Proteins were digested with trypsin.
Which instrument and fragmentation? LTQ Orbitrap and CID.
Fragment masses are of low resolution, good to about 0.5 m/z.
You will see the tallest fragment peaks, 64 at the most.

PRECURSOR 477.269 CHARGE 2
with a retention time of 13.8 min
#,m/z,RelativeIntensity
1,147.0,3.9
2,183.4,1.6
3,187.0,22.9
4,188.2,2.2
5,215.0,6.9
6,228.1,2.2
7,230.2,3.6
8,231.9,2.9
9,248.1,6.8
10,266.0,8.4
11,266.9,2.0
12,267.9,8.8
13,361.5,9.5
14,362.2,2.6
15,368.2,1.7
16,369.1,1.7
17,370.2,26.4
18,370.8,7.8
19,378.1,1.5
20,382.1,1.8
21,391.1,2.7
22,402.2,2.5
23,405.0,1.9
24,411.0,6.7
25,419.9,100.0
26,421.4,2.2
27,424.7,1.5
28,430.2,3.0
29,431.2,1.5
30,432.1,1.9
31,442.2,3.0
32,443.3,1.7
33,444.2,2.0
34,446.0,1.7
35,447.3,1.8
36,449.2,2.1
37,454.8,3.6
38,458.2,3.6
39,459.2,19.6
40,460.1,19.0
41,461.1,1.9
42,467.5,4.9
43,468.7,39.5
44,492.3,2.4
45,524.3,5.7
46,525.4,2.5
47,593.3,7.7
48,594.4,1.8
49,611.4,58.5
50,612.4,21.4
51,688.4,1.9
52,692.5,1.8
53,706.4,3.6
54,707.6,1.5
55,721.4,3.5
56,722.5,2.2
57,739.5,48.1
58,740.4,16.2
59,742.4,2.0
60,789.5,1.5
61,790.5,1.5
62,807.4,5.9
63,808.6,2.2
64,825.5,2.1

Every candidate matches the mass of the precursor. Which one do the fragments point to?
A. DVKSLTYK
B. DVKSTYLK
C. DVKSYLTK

Answer: C
b and y ions matched: 10 for A, 10 for B and 13 for C.

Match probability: 0.99
Peak labels:
| m/z | ion |
|---|---|
| 147.0 | y1 |
| 187.0 | a2 |
| 215.0 | b2 |
| 230.2 | y2-H2O |
| 248.1 | y2 |
| 370.2 | y6++ |
| 402.2 | a4 |
| 419.9 | y7++ |
| 430.2 | b4 |
| 468.7 | prec-H2O++ |
| 524.3 | y4 |
| 525.4 | y4 13C |
| 611.4 | y5 |
| 612.4 | y5 13C |
| 706.4 | b6 |
| 721.4 | y6-H2O |
| 739.5 | y6 |
| 740.4 | y6 13C |
| 807.4 | b7 |